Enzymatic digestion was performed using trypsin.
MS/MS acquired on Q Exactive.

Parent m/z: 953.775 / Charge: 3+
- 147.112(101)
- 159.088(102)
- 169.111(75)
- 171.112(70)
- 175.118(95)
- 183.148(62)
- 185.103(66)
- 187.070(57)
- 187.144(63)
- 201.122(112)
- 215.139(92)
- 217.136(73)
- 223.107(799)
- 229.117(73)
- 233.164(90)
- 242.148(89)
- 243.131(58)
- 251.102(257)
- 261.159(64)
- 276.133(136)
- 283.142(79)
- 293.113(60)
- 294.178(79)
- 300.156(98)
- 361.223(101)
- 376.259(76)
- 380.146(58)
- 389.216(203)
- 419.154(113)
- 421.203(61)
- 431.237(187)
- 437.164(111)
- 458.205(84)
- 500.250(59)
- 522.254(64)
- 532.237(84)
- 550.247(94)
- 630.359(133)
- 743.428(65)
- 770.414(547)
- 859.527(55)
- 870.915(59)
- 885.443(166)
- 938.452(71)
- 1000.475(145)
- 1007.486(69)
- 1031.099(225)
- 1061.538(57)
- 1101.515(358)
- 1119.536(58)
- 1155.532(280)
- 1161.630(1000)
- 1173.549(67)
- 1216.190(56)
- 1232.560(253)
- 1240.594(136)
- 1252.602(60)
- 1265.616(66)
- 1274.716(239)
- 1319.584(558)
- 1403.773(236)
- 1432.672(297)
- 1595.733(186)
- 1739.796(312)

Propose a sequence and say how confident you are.
SYEGLYFFLGSYLSMSEDPEIHFK
Match confidence: 0.99

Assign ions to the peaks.
mz,ion
147.112,y(1)
171.112,int GL
187.070,int EG
201.122,int LS
215.139,int EI-28
223.107,a(2)
233.164,int FL-28
243.131,int EI
251.102,b(2)
261.159,int FL
293.113,int YE
294.178,y(2)
300.156,int EGL
380.146,b(3)
419.154,b(4)-18
421.203,int LGSY
431.237,y(3)
437.164,b(4)
458.205,int YFF
522.254,a(5)
532.237,b(5)-18
550.247,b(5)
770.414,y(6)
885.443,y(7)
1000.475,y(17)^2
1101.515,y(9)
1155.532,y(19)^2
1232.560,y(10)
1240.594,y(21)^2
1319.584,y(11)
1432.672,y(12)
1595.733,y(13)
1739.796,y(15)

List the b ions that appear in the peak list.
b2, b3, b4 and b5.